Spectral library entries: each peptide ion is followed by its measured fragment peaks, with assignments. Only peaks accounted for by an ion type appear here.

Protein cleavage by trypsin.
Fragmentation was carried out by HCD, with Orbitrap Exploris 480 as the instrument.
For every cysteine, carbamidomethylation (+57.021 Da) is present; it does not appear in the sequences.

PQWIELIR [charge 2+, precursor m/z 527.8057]
158.092 1 y1-17
159.093 4 imm. W
175.119 18 y1
198.124 23 a2
215.139 2 IE-28 internal
226.119 55 b2
243.135 4 IE internal
271.178 5 y2-17
272.176 3 WI-28 internal
287.150 3 QW-28 internal
288.204 4 y2
300.171 3 WI internal
315.144 1 QW internal
356.221 2 IEL internal
384.205 2 a3
401.288 10 y3
412.198 8 b3
429.213 4 WIE internal
470.273 15 y7-18^2
512.321 3 y4-18
513.304 2 y4-17
519.290 10 prec-17^2
530.328 24 y4
542.297 1 WIEL internal
643.414 37 y5
812.465 3 y6-17
829.493 100 y6
939.545 4 y7-18
940.524 20 y7-17
957.551 33 y7
Confidence: near certain, 99%

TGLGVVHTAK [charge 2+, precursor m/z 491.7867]
129.102 28 y1-18
130.086 17 y1-17
131.081 31 a2
143.118 37 GL-28 internal
147.113 32 y1
159.077 59 b2
171.113 14 GL internal
201.124 6 y2-17
218.150 11 y2
228.135 7 GLG internal
237.135 10 VH internal
239.114 17 HT internal
254.152 5 b3-18
270.180 4 LGV internal
272.161 8 b3
301.188 5 y3-18
319.197 26 y3
327.205 5 GLGV internal
329.181 13 b4
336.205 5 VVH internal
338.184 6 VHT internal
356.211 13 y7^2
393.224 17 GVVH internal
400.258 5 a5
409.222 4 VHTA internal
412.753 9 y8^2
428.252 6 b5
438.247 17 y4-18
441.265 6 y9^2
456.256 42 y4
482.784 5 prec-18^2
537.314 9 y5-18
555.325 39 y5
636.387 4 y6-18
654.392 16 y6
693.405 18 y7-18
711.415 100 y7
747.411 13 b8-18
824.501 18 y8
881.517 16 y9
Confidence: near certain, 99%

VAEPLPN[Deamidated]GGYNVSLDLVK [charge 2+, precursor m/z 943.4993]
129.102 8 y1-18
130.086 5 y1-17
136.076 26 imm. Y
143.118 20 a2
147.113 16 y1
171.113 37 b2
183.149 44 PL-28 internal
185.165 12 LV-28 internal
201.087 5 AE internal
211.144 20 PL internal
213.087 9 PN[Deamidated] internal
213.159 12 LV internal
227.102 11 EP internal
230.077 12 N[Deamidated]GG internal
246.182 6 y2
298.139 7 AEP internal
300.155 13 b3
359.264 5 y3
393.141 12 N[Deamidated]GGY internal
397.208 11 b4
474.294 5 y4
482.295 8 a5
510.294 9 b5
674.410 17 y6
688.857 84 y13^2
745.400 8 y14^2
773.483 6 y7
793.926 8 y15^2
887.523 13 y8
1050.594 5 y9
1107.604 5 y10
1164.627 25 y11
1279.659 15 y12
1358.703 5 y13-18
1376.708 100 y13
1586.841 13 y15
Confidence: near certain, 99%